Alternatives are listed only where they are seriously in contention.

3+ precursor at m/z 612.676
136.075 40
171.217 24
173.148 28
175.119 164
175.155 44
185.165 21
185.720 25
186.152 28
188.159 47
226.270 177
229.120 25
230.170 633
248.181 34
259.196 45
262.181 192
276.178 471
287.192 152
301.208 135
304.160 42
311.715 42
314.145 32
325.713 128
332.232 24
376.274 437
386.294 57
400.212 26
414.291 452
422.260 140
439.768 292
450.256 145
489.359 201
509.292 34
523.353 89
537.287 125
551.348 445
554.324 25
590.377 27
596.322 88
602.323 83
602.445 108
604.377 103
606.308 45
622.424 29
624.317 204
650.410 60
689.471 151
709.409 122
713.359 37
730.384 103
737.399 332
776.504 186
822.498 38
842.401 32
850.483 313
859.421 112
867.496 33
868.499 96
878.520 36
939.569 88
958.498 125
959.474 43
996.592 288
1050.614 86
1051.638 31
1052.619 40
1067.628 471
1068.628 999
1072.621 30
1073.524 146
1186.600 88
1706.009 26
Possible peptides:
* (tmt)-AIHVLDVEQGQLER (near certain)
Modifications: a TMT 6/10/11-plex tag on the N-terminus; Chemical formula: C77[13C]4H135N22[15N]O25; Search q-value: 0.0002; Protein match: WD repeat-containing protein 55 (WDR55, Q9H6Y2); Position in protein: 107-120; Protein's organism: Homo sapiens; Neutral mass: 1835.006 Da; Residues the ladder does not order: G10-L12
Annotated peaks:
- y1, 175.119
- intact tag, 230.170
- b3^2+, 276.178
- b1, 301.208
- y2, 304.160
- internal QGQ, 314.145
- b4^2+, 325.713
- a2, 386.294
- y3-17, 400.212
- b2, 414.291
- b6^2+, 439.768
- a3, 523.353
- b3, 551.348
- y5, 602.323
- a4, 622.424
- b4, 650.410
- y6-17, 713.359
- y6, 730.384
- y7-17, 842.401
- y7, 859.421
- b6, 878.520
- y8, 958.498
- y9, 1073.524
- y10, 1186.600

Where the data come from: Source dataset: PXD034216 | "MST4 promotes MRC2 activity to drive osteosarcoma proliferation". This one is from Homo sapiens. The sample: strain: SaOS-2; material: osteosarcoma cells; tmt mix: MST4 overexpression and empty vector control, three replicates each. Cleavage enzyme: trypsin. Fragmentation was carried out by HCD, with Orbitrap Fusion as the instrument.